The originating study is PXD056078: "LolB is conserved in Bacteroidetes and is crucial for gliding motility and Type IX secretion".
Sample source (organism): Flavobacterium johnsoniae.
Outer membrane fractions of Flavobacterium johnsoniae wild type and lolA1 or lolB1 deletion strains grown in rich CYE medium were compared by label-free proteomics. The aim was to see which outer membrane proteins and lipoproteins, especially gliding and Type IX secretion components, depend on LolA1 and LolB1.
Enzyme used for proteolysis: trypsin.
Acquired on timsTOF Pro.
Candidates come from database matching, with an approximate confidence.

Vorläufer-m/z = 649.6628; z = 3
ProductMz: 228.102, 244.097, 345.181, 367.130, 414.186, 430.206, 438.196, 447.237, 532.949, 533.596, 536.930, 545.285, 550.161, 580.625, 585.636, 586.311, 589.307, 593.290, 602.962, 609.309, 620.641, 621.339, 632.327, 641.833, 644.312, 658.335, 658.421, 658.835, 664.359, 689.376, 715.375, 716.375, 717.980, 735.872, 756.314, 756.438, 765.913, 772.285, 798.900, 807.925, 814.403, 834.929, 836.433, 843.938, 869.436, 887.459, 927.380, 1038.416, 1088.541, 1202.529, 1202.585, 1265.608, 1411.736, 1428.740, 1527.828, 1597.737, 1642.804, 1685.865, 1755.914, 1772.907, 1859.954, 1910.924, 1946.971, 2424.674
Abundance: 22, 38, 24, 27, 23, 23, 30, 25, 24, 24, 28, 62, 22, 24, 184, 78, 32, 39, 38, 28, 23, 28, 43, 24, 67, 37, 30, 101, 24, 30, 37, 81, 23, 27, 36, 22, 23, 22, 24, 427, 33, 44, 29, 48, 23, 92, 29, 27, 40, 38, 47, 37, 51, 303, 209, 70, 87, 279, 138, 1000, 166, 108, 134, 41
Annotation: y15 (1772.907), y13++ (807.925), y11 (1428.740), y14 (1685.865), y12 (1527.828), y16 (1859.954), y15-NH3 (1755.914), precursor (1946.971), b15-NH3 (1597.737), y11-NH3 (1411.736), y9 (1202.585), y14-NH3++ (834.929), b7 (632.327), y8 (1088.541), b3-H2O (244.097), y10++ (658.335), y5 (689.376), y6 (836.433), y3 (447.237), int SASV (345.181), b15-H2O++ (798.900), y3-NH3 (430.206)
Peptide: SSSASVLLNHDFNKNWK 99%
Chemical formula: C86H131N25O27; Mass error: +1.0 ppm; Intensity explained: 64%; Cleavages seen: 12 of 16; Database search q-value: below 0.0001; Precursor neutral mass: 1945.967 Da